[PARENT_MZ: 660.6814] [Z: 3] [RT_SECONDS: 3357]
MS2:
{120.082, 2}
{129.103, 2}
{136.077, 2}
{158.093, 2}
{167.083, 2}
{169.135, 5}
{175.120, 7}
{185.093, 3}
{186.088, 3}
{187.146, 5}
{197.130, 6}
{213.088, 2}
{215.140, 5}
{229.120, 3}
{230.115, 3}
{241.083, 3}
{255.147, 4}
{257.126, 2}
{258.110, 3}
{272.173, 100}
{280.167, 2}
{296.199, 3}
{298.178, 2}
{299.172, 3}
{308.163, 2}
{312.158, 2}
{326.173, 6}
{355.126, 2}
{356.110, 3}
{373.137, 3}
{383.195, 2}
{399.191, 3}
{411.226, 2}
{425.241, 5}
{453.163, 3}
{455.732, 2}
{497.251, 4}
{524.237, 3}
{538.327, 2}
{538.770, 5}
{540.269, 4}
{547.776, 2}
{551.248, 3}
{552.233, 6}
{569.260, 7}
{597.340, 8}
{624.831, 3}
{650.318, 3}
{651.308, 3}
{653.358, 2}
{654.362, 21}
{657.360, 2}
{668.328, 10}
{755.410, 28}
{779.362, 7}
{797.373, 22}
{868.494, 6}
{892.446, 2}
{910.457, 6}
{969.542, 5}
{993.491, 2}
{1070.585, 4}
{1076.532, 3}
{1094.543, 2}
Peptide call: QEDPVVEITTITGPIDPR
Estimated confidence: 0.99
Elemental formula: C86H142N22O31 | Matched intensity: 86% | Backbone bonds with an ion: 13 of 17 | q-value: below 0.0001 | Protein match: Protein 4.1 homolog isoform X1 (LOC113494423, A0A7E5VJS5) | Species: Trichoplusia ni
Annotation: 175.120 [y1], 272.173 [y2], 597.340 [y5], 299.172 [y5(2+)], 654.362 [y6], 755.410 [y7], 868.494 [y8], 969.542 [y9], 1070.585 [y10], 258.110 [b2], 373.137 [b3], 569.260 [b5], 668.328 [b6], 797.373 [b7], 910.457 [b8], 158.093 [y1-NH3], 255.147 [y2-NH3], 241.083 [b2-NH3], 355.126 [b3-H2O], 356.110 [b3-NH3], 453.163 [b4-NH3], 551.248 [b5-H2O], 552.233 [b5-NH3], 650.318 [b6-H2O], 651.308 [b6-NH3], 779.362 [b7-H2O], 892.446 [b8-H2O], 993.491 [b9-H2O], 1094.543 [b10-H2O], 230.115 [a2], 169.135 [internal PV-CO], 185.093 [internal DP-CO], 187.146 [internal IT-CO], 197.130 [internal PV], 213.088 [internal DP], 215.140 [internal IT], 229.120 [internal VE], 296.199 [internal PVV], 312.158 [internal DPV], 326.173 [internal PID], 383.195 [internal GPID], 411.226 [internal DPVV], 425.241 [internal PVVE], 538.327 [internal PVVEI]

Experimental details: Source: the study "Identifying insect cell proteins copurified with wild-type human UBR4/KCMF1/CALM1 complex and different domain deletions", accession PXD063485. The sample under study is from Trichoplusia ni. Conditions of this sample: strain: High Five cells; material: purified recombinant human UBR4/KCMF1/CALM1 complex with copurified insect proteins; extract: HisTrap affinity and size-exclusion purification. The peptides result from digestion with trypsin. MS2 spectra: HCD, acquired on Orbitrap Exploris 480.